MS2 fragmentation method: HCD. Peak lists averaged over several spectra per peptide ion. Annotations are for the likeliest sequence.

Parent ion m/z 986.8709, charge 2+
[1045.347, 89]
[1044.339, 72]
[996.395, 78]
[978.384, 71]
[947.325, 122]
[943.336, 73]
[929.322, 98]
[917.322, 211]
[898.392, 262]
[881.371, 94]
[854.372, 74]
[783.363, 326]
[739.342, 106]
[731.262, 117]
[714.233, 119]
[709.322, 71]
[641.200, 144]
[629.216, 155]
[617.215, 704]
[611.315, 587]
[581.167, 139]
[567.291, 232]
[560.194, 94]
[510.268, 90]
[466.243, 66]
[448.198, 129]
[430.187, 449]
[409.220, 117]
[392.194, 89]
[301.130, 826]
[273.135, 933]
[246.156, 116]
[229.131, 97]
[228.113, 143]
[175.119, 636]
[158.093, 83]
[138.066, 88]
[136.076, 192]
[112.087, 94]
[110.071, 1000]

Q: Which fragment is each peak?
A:
immonium H	110.071
immonium R-NH3	112.087
immonium Y	136.076
y1-NH3	158.093
y1	175.119
y2-NH3	229.131
y2	246.156
a2	273.135
b2	301.130
y3-NH3	392.194
y3	409.220
b3-H2O	430.187
b3	448.198
y4	510.268
y5	611.315
y6-NH3	709.322
y7	783.363
y8-NH3	881.371
y8	898.392
y9-NH3	996.395

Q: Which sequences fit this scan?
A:
1. HYFSSNDADDGDTTYAR + a potassium ion in place of a proton (+37.956 Da) (site open), probability 99%

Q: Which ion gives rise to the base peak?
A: What appears at m/z 110.071 is immonium H, namely the immonium ion of histidine.

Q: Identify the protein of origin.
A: Putative outer membrane porin protein NmpC (nmpC, P21420), residues 44 to 60.

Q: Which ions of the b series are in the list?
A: b2 and b3.

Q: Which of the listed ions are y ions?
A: y1, y2, y3, y4, y5, y7 and y8.